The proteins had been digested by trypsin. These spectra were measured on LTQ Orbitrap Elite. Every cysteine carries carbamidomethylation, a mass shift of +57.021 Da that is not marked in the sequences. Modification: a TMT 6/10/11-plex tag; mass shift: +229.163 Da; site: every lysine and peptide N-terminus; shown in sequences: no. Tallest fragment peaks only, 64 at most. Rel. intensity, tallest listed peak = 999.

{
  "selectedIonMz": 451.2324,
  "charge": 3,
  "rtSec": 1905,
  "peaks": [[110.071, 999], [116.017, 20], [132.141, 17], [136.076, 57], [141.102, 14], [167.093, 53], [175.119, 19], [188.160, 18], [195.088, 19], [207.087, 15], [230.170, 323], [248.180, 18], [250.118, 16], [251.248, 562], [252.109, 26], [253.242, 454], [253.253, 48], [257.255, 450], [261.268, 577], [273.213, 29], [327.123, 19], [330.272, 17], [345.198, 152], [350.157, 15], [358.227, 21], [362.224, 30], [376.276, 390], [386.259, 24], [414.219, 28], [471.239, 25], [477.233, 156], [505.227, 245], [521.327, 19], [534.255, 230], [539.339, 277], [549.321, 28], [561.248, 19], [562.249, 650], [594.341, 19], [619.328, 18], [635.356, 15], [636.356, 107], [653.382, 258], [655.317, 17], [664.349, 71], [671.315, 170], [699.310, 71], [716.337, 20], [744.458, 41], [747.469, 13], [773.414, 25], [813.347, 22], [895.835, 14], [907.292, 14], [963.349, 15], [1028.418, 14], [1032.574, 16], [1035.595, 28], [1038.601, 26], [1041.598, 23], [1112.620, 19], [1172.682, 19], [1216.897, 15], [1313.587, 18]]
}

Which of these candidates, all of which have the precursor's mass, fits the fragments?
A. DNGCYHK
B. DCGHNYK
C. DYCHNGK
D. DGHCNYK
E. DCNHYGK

B, namely DCGHNYK. b and y ion matches: 2 for A, 9 for B, 2 for C, 7 for D and 3 for E.

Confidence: firm
Explained peaks: immonium H (110.071) | immonium Y (136.076) | internal GH-CO (167.093) | internal GH (195.088) | tag ion (230.170) | internal HN (252.109) | b1 (345.198) | b4^2 (350.157) | y1 (376.276) | a2 (477.233) | b2 (505.227) | y2-H2O (521.327) | a3 (534.255) | y2 (539.339) | b3 (562.249) | y3-NH3 (636.356) | y3 (653.382) | a4 (671.315) | b4 (699.310) | y4-NH3 (773.414) | b5 (813.347)